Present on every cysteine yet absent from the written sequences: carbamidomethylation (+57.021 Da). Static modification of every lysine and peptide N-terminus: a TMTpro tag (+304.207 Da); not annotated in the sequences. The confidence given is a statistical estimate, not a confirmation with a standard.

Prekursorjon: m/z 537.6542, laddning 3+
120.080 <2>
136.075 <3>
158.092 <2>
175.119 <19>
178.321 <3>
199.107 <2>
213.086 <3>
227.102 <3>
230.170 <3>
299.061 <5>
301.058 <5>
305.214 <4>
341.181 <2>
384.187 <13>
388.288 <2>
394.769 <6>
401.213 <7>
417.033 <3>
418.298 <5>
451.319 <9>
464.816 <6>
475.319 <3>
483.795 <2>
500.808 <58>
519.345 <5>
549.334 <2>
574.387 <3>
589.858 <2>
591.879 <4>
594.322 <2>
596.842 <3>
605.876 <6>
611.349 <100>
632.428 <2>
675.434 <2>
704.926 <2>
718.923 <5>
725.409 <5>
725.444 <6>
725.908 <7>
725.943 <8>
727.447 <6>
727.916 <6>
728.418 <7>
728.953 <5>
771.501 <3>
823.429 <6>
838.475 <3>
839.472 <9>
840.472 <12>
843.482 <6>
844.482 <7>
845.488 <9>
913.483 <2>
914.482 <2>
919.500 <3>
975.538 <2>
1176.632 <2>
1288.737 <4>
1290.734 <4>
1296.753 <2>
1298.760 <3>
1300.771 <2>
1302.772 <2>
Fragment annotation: y(1) = 175.12, y(3) = 401.21, y(5) = 611.35, y(7) = 823.43, b(1) = 418.30, b(2) = 519.35, b(3) = 632.43, b(4)++ = 394.77, b(6)++ = 500.81, b(7)++ = 549.33, b(8)++ = 605.88, b(10)++ = 718.92, y(1)-NH3 = 158.09, y(3)-NH3 = 384.19, y(5)-NH3 = 594.32, y(10)-NH3 = 1176.63, b(4)-NH3 = 771.50, internal PE-CO = 199.11, internal PD = 213.09, internal PE = 227.10, cleaved tag = 305.21
Leading candidate: ITLRPDPLPER
How sure: secure
Molecular formula: C66[13C]7H124N18[15N]2O20
Cleavages seen: 8 of 10
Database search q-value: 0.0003
Protein match: YLP motif-containing protein 1 (YLPM1, P49750)
Taxon: Homo sapiens

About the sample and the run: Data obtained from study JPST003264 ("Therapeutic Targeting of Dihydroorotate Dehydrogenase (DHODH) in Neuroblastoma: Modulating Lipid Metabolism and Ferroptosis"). Material from Homo sapiens was analysed. Sample details: strain: SK-N-BE(2)C; material: cells; medium: DMEM with 10% fetal bovine serum; mixed conditions: Regorafenib vs DMSO vehicle, DHODH shRNA knockdown vs LacZ control; fraction: fraction 7. Digestion: trypsin. MS instrument: Orbitrap Fusion Lumos | fragmentation: HCD.